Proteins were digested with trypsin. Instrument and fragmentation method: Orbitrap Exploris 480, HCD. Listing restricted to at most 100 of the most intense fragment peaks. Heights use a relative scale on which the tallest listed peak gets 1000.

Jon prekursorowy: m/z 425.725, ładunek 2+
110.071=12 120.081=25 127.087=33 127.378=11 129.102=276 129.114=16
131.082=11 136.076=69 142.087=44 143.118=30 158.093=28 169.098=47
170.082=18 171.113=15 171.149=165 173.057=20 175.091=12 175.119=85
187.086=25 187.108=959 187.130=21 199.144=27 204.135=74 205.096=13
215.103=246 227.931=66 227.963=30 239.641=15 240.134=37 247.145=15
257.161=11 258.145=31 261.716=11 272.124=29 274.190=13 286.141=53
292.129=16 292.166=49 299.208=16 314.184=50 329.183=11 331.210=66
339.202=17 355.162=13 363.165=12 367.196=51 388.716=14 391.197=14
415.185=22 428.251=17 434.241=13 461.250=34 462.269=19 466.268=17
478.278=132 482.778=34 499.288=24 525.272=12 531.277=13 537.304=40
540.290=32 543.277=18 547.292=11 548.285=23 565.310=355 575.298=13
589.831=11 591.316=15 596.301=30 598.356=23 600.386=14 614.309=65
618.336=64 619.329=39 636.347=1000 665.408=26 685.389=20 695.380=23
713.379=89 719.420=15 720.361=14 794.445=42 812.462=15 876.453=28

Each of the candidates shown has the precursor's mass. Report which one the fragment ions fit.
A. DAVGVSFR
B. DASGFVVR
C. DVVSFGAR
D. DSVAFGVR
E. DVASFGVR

Candidate E, DVASFGVR.

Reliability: confident
Assignments: 120.081 -> F immonium; 129.114 -> R immonium; 143.118 -> internal VA-CO; 158.093 -> y1-NH3; 171.113 -> internal VA; 175.119 -> y1; 187.108 -> a2; 205.096 -> internal FG; 215.103 -> b2; 239.641 -> y4++; 257.161 -> y2-NH3; 258.145 -> a3; 274.190 -> y2; 286.141 -> b3; 292.129 -> internal SFG; 314.184 -> y3-NH3; 331.210 -> y3; 355.162 -> b4-H2O; 363.165 -> internal ASFG; 391.197 -> internal SFGV; 461.250 -> y4-NH3; 478.278 -> y4; 548.285 -> y5-NH3; 565.310 -> y5; 618.336 -> y6-H2O; 636.347 -> y6
Likely interfering peptide: VVDGLEKAVYKG, charge 3, m/z 426.58; its peaks: 199.144 -> b2; 204.135 -> y2; 367.196 -> y3; 466.268 -> y4; 537.304 -> y5; 794.445 -> y7